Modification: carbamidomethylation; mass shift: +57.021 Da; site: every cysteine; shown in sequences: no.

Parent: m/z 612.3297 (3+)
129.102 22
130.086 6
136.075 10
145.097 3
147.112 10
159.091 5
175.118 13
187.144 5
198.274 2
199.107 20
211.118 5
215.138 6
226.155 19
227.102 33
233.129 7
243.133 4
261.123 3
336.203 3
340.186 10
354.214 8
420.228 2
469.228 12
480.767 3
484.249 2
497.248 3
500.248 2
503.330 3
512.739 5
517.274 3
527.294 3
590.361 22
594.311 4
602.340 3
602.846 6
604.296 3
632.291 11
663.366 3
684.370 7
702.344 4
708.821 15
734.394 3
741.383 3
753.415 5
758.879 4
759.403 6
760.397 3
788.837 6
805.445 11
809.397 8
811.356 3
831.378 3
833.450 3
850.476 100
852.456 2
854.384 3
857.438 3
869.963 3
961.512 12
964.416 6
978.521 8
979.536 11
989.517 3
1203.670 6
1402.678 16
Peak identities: 175.118 is y1 +R, 503.330 is y4 +TVK, 590.361 is y5 +S, 850.476 is y7 +PY, 1203.670 is y10 +PKQ, 602.340 is y10(2+), 227.102 is b2 +PE, 340.186 is b3 +L, 469.228 is b4 +E, 632.291 is b5 +Y, 857.438 is b7 +PK, 833.450 is y7-NH3, 961.512 is y8-NH3, 480.767 is y8-H2O(2+), 484.249 is b8-H2O(2+), 199.107 is a2, 604.296 is a5, 215.138 is internal EL-CO, 226.155 is internal PK, 233.129 is internal YP-CO, 243.133 is internal EL, 261.123 is internal YP, 354.214 is internal PKQ, 517.274 is internal YPKQ, 136.075 is imm(Y)
Proposed peptide: PELEYPKQPYSTVKR
Estimated probability: 99%
Alternatives: none found
Calculated mass: 1833.9625 Da
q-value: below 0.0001
Source protein: Flavin-nucleotide-binding protein (SMACR_03861, A0A8S8ZK57)
Species: Sordaria macrospora
Neutral mass: 1833.967 Da
Order not shown by the fragments: P1-E2, P6-K7, P9-Y10, T12-K14

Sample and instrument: Organism: Sordaria macrospora. Conditions of this sample: strain: R19027 (wild type); genotype: wild type; genome: PRJNA391581; material: mycelium; time: 7 days; medium: BMM liquid medium; method: trypsin digestion, pH 8. Proteolysis: trypsin.